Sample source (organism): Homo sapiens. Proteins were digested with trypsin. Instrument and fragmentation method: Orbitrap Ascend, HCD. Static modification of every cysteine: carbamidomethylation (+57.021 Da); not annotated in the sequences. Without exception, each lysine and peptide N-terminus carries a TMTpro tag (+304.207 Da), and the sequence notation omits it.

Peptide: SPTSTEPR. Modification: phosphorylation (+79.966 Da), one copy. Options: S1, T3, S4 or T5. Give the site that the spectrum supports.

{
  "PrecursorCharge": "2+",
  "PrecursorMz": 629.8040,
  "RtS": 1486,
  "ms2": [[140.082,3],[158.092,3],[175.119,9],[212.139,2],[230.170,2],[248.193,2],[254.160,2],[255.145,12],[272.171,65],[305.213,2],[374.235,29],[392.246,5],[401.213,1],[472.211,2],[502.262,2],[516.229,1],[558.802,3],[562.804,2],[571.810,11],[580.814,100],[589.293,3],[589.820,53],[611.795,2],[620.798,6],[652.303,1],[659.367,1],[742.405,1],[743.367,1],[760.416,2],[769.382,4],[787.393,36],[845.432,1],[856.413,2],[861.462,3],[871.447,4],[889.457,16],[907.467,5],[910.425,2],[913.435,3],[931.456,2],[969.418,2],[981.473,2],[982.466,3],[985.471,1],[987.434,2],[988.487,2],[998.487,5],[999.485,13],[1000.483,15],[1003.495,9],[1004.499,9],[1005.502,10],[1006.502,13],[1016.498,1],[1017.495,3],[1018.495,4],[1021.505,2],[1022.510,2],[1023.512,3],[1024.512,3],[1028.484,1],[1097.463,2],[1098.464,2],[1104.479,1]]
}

What is seen for b1 at 472.211 and y7 at 787.393 fits S1 and does not fit T3. Fits S1, not S4: b1 at 472.211, y5 at 589.293 and y7 at 787.393. Supporting ion data: y4 at 502.262, y5 at 589.293 and y7 at 787.393. Fit: S1, not T5. S1 is the site: S(+79.97)PTSTEPR.

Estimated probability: 0.99
Fragment ions: 580.814 p-H3PO4++, 272.171 y2, 787.393 y7, 889.457 b6-H3PO4, 255.145 y2-NH3, 175.119 y1, 620.798 p-H2O++, 769.382 y7-H2O, 589.293 y5, 158.092 y1-NH3, 969.418 b6-H2O, 502.262 y4, 987.434 b6, 254.160 y2-H2O, 305.213 tag ion, 760.416 b5-H3PO4, 472.211 b1, 652.303 b3-H2O, 516.229 int. PTSTE, 659.367 b4-H3PO4, 401.213 y3